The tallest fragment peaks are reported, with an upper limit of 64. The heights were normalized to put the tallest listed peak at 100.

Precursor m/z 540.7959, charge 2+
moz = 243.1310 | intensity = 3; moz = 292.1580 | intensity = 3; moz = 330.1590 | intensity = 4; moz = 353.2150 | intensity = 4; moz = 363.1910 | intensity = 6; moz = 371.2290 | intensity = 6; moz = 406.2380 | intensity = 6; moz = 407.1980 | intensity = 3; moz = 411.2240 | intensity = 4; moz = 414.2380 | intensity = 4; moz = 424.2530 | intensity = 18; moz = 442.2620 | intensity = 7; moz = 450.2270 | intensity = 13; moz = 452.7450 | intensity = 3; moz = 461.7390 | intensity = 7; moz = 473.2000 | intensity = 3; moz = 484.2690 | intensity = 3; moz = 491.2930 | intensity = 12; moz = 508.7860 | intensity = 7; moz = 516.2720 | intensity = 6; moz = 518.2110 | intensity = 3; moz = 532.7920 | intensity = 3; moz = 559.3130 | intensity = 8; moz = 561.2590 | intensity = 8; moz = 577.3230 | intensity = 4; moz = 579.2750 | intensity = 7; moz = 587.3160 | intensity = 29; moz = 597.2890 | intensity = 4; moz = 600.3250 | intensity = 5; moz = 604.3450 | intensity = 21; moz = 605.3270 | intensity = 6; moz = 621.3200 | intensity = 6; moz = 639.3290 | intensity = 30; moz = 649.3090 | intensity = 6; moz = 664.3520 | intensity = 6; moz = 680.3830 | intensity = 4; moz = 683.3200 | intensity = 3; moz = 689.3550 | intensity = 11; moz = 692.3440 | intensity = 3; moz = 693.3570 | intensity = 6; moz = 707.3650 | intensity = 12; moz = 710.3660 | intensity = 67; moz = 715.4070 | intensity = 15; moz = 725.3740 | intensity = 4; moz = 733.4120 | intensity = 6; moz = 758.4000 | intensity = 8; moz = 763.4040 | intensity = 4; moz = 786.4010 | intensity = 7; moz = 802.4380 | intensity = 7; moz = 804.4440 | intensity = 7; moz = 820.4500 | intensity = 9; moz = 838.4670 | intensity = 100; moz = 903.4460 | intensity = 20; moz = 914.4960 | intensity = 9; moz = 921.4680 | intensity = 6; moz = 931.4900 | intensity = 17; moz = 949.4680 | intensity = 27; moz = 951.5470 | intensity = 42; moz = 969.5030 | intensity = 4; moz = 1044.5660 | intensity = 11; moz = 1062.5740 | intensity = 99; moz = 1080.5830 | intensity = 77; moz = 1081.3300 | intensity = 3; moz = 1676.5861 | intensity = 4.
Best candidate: ELKAYKSEL
Certainty: 0.99
PTMs: none
Monoisotopic mass: 1079.5863 Da
Matched intensity: 61%
Protein match: Apolipoprotein E (APOE, P02649)
Protein positions: 88-96
Precursor neutral mass: 1079.577 Da
Fragment annotation: 243.13: b2, 292.16: internal YK, 330.16: y3-H2O, 353.22: b3-H2O, 371.23: b3, 411.22: y7-NH3++, 424.25: b4-H2O, 442.26: b4, 450.23: internal AYKS, 491.29: internal KAYK, 577.32: a5, 587.32: b5-H2O, 605.33: b5, 621.32: y5-H2O, 639.33: y5, 692.34: y6-H2O, 693.36: y6-NH3, 710.37: y6, 715.41: b6-H2O, 733.41: b6, 802.44: b7-H2O, 820.45: b7, 838.47: y7, 931.49: b8-H2O, 949.47: b8, 951.55: y8, 1080.58: precursor

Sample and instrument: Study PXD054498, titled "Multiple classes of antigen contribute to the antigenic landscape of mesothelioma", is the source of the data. Sample organism: Homo sapiens. Sample details: material: pleural effusion cells; clinical group: epithelioid malignant pleural mesothelioma; extract: HLA class I peptides (W6/32 immunoprecipitation). The workflow contained no protease digestion step. Note that the instrument was Bruker Daltonics timsTOF series.